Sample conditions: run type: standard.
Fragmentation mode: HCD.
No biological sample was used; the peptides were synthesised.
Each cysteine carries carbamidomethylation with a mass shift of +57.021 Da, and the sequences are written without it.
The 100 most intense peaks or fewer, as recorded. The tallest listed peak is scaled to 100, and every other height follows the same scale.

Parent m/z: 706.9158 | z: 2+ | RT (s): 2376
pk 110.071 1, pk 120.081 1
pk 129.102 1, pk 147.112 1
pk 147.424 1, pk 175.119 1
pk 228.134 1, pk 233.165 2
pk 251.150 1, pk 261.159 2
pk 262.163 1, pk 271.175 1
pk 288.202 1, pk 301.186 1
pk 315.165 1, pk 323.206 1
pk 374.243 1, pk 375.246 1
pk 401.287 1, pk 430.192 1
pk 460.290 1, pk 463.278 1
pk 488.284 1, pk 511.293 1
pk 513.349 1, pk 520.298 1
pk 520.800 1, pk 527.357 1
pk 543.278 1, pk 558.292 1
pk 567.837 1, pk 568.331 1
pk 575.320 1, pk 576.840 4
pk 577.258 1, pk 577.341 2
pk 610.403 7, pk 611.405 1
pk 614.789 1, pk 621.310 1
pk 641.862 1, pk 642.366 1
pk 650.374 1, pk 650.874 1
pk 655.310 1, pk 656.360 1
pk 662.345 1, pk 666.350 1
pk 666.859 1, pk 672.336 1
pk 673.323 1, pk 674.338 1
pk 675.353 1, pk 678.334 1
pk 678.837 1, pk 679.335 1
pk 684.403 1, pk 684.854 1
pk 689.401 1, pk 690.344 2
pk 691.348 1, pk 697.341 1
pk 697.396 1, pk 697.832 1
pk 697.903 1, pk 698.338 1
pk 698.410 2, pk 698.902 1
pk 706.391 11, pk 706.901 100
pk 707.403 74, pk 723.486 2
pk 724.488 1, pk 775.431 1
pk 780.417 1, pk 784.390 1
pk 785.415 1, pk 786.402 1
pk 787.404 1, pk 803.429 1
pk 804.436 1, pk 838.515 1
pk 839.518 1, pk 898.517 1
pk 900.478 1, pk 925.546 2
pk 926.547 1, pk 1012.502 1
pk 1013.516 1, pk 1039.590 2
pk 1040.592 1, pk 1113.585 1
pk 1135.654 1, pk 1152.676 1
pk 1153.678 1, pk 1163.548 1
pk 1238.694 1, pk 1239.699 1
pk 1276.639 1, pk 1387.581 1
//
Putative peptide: LFLNSDIPPKLR (confidence 99%)
PTMs: none
Molecular formula: C66H109N17O17
Theoretical neutral mass: 1411.8187 Da
Matched intensity: 19%
Neutral mass: 1411.817 Da
Order not fixed by the main ion series: P9-K10
Matched peaks: 120.081 (F immonium); 175.119 (y1); 228.134 (int(LN)); 233.165 (a2); 261.159 (b2); 262.163 (b2 M+1); 271.175 (y2-NH3); 288.202 (y2); 315.165 (int(LNS)); 323.206 (int(PPK)); 374.243 (b3); 375.246 (b3 M+1); 430.192 (int(LNSD)); 460.290 (a4); 463.278 (y8++); 488.284 (b4); 511.293 (y9-H2O++); 513.349 (y4); 520.298 (y9++); 520.800 (y9++ M+1); 558.292 (b5-NH3); 567.837 (y10-H2O++); 568.331 (y10-NH3++); 575.320 (b5); 576.840 (y10++); 577.341 (y10++ M+1); 610.403 (y5); 611.405 (y5 M+1); 641.862 (y11-NH3++); 642.366 (y11-NH3++ M+1); 650.374 (y11++); 650.874 (y11++ M+1); 672.336 (b6-H2O); 673.323 (b6-NH3); 690.344 (b6); 691.348 (b6 M+1); 698.410 (parent-NH3++); 723.486 (y6); 724.488 (y6 M+1); 775.431 (a7); 785.415 (b7-H2O); 786.402 (b7-NH3); 787.404 (b7-NH3 M+1); 803.429 (b7); 804.436 (b7 M+1); 838.515 (y7); 839.518 (y7 M+1); 900.478 (b8); 925.546 (y8); 926.547 (y8 M+1); 1039.590 (y9); 1040.592 (y9 M+1); 1135.654 (y10-NH3); 1152.676 (y10); 1153.678 (y10 M+1)